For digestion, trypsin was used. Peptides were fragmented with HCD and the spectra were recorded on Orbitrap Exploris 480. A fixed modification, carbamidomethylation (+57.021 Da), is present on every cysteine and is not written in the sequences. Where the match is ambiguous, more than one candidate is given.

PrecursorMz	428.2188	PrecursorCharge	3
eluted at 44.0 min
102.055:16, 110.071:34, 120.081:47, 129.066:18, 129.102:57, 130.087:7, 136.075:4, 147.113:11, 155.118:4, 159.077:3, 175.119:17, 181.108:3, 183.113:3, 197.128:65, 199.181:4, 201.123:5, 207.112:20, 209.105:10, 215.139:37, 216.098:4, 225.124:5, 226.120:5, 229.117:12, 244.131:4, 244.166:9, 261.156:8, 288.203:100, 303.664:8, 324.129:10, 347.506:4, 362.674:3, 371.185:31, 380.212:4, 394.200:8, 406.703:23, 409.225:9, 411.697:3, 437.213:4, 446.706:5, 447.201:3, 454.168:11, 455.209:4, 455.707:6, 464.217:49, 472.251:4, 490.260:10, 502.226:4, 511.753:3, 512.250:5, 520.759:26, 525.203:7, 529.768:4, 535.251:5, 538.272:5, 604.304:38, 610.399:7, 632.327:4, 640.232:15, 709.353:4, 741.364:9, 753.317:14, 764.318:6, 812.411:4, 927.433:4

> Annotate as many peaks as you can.
175.119 = y1 +R | 288.203 = y2 +I | 490.260 = y4 +SD | 604.304 = y5 +N | 741.364 = y6 +H | 371.185 = y6^2 | 406.703 = y7^2 +A | 927.433 = y8 +D | 464.217 = y8^2 | 520.759 = y9^2 +L | 347.506 = y9^3 | 472.251 = y4-H2O | 362.674 = y6-NH3^2 | 455.209 = y8-H2O^2 | 455.707 = y8-NH3^2 | 511.753 = y9-H2O^2 | 512.250 = y9-NH3^2 | 225.124 = b2-H2O | 102.055 = a1 | 215.139 = a2 | 181.108 = internal AH-CO | 201.123 = internal LD-CO | 209.105 = internal AH | 229.117 = internal LD | 324.129 = internal DAH | 437.213 = internal LDAH | 454.168 = internal HNSD | 110.071 = imm H

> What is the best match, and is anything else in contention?
EILDAHNSDIR
Estimated confidence: firm